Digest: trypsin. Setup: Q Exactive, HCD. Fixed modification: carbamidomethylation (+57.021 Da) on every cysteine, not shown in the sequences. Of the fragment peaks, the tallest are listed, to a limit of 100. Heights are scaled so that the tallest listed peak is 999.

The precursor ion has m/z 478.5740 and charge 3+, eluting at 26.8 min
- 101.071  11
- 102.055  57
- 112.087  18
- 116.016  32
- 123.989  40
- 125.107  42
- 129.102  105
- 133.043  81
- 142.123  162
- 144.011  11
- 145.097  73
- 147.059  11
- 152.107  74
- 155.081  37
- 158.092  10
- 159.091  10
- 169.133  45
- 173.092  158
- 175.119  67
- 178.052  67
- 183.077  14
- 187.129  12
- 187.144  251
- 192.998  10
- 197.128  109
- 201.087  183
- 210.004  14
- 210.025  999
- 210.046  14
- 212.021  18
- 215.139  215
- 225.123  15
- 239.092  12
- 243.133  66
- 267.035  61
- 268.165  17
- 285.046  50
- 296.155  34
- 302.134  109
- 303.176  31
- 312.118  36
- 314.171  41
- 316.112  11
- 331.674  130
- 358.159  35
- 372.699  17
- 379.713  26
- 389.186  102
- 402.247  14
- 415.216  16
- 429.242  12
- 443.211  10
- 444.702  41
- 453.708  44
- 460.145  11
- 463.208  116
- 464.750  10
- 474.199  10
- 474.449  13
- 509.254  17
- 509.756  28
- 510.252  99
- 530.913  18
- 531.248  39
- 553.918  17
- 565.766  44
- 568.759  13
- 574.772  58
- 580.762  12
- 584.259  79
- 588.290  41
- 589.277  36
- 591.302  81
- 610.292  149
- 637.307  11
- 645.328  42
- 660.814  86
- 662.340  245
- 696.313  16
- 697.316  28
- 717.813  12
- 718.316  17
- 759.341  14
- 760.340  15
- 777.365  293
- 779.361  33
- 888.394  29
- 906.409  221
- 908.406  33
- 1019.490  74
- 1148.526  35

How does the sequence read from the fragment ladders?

Precursor (3+) at m/z 478.5740: neutral mass 1432.700 Da.

y series, C-terminal residue first, counted from water plus a proton (19.018):
y1 175.119: +156.101 = R
y2 303.176: +128.057 = Q
y3 463.208: +160.032 = C(+57.02)
y4 591.302: +128.094 = K
y5 662.340: +71.038 = A
y6 777.365: +115.025 = possibly D
y7 906.409: +129.044 = E
y8 1019.490: +113.081 = L/I
y9 1148.526: +129.036 = E
MH+ exceeds the last y ion by 285.18, corresponding to an unread stretch

Here is the b series, read from the N-terminus and starting from a proton (1.007):
b2 215.139: +214.132 = a gap that fits L/I + T (order open)
b4 415.216: +200.077 = a gap that fits A + E (order open)

Joining the ladders at b 215.139 and y 1148.526: 71.05 = A

The steps fix [214.132]AELE[115.025]AKCQR, where a mass stands for residues that they leave open. Read L as L or I.

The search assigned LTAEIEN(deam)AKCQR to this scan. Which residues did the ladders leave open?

The gap of 214.132 is LT, calculated 214.132.
The gap of 115.025 is N(deam), calculated 115.027.
Whole peptide: calculated 1432.698 Da, measured 1432.700.

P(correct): 0.99
Fragment ions:
  175.119 y1
  303.176 y2
  463.208 y3
  591.302 y4
  296.155 y4 2+
  662.340 y5
  331.674 y5 2+
  777.365 y6
  389.186 y6 2+
  906.409 y7
  453.708 y7 2+
  1019.490 y8
  510.252 y8 2+
  1148.526 y9
  574.772 y9 2+
  610.292 y10 2+
  660.814 y11 2+
  215.139 b2
  415.216 b4
  158.092 y1-NH3
  760.340 y6-NH3
  888.394 y7-H2O
  444.702 y7-H2O 2+
  565.766 y9-H2O 2+
  197.128 b2-H2O
  268.165 b3-H2O
  187.144 a2
  145.097 int. TA-CO
  155.081 int. TA-H2O
  173.092 int. TA
  183.077 int. AE-H2O
  201.087 int. AE
  225.123 int. EI-H2O
  243.133 int. EI
  302.134 int. TAE
  314.171 int. AEI
  316.112 int. EN(deam)A
  358.159 int. IEN(deam)
  443.211 int. AEIE
  101.071 Q immonium
  102.055 E immonium
  112.087 R-NH3 immonium
  133.043 C(cam) immonium